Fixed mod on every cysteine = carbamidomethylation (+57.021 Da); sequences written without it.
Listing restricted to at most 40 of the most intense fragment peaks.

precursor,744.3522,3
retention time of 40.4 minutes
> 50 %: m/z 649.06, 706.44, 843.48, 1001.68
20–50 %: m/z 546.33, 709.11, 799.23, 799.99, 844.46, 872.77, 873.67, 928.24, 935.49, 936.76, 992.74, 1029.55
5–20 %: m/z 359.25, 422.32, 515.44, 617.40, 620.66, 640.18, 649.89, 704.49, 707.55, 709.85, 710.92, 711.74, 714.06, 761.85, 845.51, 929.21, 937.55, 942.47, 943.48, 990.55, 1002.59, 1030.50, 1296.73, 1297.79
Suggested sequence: TKEQFGQ(+0.98)DGPISVHCSAGVGR (prob. 70%); TKEQ(+0.98)FGQDGPISVHCSAGVGR (prob. 20%)
The peaks do not settle the modification site.
Matched peaks (first sequence): 359.25 = b3, 422.32 = y8^2, 515.44 = y10^2, 546.33 = y6, 617.40 = b5-NH3, 620.66 = y12^2, 649.06 = y13^2, 706.44 = y7, 707.55 = y7 iso1, 710.92 = y20^3, 761.85 = y15-H2O^2, 799.23 = y16^2, 843.48 = y8, 844.46 = y8 iso1, 872.77 = y17^2, 928.24 = y18-H2O^2, 935.49 = b8, 942.47 = y9, 943.48 = y9 iso1, 992.74 = y19-H2O^2 or b9, 1001.68 = y19^2, 1029.55 = y10, 1030.50 = y10 iso1, 1296.73 = y13, 1297.79 = y13 iso1

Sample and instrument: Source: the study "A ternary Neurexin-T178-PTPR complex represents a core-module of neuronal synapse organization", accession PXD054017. The study covers Mus musculus and Rattus norvegicus. Sample conditions: material: brain membrane fraction; treatment: affinity purification with anti-PTPRS; method: Orbitrap Elite, CID top10. Digestion was done with trypsin. The data were collected using CID fragmentation. Low-resolution MS/MS; allow 0.5 m/z on fragment masses.